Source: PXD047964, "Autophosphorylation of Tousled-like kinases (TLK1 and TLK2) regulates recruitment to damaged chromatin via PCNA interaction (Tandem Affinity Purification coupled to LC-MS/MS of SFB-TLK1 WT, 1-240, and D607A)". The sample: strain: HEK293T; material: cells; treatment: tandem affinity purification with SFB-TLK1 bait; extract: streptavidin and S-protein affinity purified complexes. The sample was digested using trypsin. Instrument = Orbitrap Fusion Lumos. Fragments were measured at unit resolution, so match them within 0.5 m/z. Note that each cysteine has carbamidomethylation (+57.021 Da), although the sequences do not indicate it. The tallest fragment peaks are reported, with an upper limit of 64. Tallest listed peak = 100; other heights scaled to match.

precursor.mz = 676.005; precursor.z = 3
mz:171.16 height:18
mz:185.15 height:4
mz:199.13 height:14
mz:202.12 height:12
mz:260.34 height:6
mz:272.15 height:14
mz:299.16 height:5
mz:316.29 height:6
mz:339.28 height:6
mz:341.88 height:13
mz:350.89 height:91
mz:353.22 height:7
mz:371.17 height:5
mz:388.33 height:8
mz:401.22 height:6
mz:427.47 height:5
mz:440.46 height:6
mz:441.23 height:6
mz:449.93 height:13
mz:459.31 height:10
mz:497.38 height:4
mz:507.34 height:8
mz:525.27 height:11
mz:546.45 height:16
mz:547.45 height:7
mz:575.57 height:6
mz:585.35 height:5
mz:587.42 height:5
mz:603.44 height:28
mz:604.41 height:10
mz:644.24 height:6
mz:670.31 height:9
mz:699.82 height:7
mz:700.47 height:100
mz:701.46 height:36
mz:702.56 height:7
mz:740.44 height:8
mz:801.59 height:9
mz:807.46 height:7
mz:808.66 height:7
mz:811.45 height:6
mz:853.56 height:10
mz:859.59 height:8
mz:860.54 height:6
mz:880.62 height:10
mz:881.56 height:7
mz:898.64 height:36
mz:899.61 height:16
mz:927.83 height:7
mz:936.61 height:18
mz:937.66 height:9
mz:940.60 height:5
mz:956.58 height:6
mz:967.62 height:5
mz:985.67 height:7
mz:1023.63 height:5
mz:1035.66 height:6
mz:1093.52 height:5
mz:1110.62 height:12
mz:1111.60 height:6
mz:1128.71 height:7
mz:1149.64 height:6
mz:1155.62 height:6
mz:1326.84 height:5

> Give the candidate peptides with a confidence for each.
GPPSWSQLSTSPTPGSAAAAR (0.99)

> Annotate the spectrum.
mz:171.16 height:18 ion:n/a
mz:185.15 height:4 ion:n/a
mz:199.13 height:14 ion:n/a
mz:202.12 height:12 ion:n/a
mz:260.34 height:6 ion:n/a
mz:272.15 height:14 ion:n/a
mz:299.16 height:5 ion:n/a
mz:316.29 height:6 ion:n/a
mz:339.28 height:6 ion:b4+
mz:341.88 height:13 ion:n/a
mz:350.89 height:91 ion:y8++
mz:353.22 height:7 ion:n/a
mz:371.17 height:5 ion:n/a
mz:388.33 height:8 ion:y4+
mz:401.22 height:6 ion:n/a
mz:427.47 height:5 ion:n/a
mz:440.46 height:6 ion:n/a
mz:441.23 height:6 ion:n/a
mz:449.93 height:13 ion:y10++
mz:459.31 height:10 ion:y5+
mz:497.38 height:4 ion:a5+
mz:507.34 height:8 ion:b5-H2O+
mz:525.27 height:11 ion:b5+
mz:546.45 height:16 ion:y6+
mz:547.45 height:7 ion:y6+ isotope
mz:575.57 height:6 ion:n/a
mz:585.35 height:5 ion:y7-H2O+
mz:587.42 height:5 ion:y13++
mz:603.44 height:28 ion:y7+
mz:604.41 height:10 ion:y7+ isotope
mz:644.24 height:6 ion:n/a
mz:670.31 height:9 ion:p-H2O+++
mz:699.82 height:7 ion:n/a
mz:700.47 height:100 ion:y8+
mz:701.46 height:36 ion:y8+ isotope
mz:702.56 height:7 ion:n/a
mz:740.44 height:8 ion:b7+
mz:801.59 height:9 ion:y9+
mz:807.46 height:7 ion:n/a
mz:808.66 height:7 ion:n/a
mz:811.45 height:6 ion:n/a
mz:853.56 height:10 ion:b8+
mz:859.59 height:8 ion:n/a
mz:860.54 height:6 ion:n/a
mz:880.62 height:10 ion:n/a
mz:881.56 height:7 ion:n/a
mz:898.64 height:36 ion:y10+
mz:899.61 height:16 ion:y10+ isotope
mz:927.83 height:7 ion:n/a
mz:936.61 height:18 ion:y19++
mz:937.66 height:9 ion:n/a
mz:940.60 height:5 ion:b9+
mz:956.58 height:6 ion:n/a
mz:967.62 height:5 ion:y11-H2O+
mz:985.67 height:7 ion:y11+
mz:1023.63 height:5 ion:b10-H2O+
mz:1035.66 height:6 ion:n/a
mz:1093.52 height:5 ion:n/a
mz:1110.62 height:12 ion:b11-H2O+
mz:1111.60 height:6 ion:n/a
mz:1128.71 height:7 ion:b11+
mz:1149.64 height:6 ion:n/a
mz:1155.62 height:6 ion:n/a
mz:1326.84 height:5 ion:b13+

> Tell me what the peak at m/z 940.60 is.
Ion: b9+. m/z: 940.60. Corresponds to the first 9 residues (GPPSWSQLS), charge 1+.